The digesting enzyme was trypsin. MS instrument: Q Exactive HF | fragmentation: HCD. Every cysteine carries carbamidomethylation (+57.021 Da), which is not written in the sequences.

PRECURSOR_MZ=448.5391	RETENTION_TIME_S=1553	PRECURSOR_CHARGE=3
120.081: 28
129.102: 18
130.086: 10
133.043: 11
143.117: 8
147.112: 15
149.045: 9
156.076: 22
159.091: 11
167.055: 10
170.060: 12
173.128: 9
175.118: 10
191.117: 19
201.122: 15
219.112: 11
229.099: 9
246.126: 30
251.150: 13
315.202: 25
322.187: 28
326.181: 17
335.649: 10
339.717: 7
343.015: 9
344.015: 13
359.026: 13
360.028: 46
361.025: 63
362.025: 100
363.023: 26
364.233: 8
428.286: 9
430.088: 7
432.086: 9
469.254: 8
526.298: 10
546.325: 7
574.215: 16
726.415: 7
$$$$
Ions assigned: 120.081 [imm(F)]; 133.043 [a(1)]; 156.076 [y(1)]; 246.126 [a(2)]; 335.649 [y(5)++]
Best hit: CLEVTAHEFTH - 0.30 or something else - 0.70
Measured neutral mass: 1342.595 Da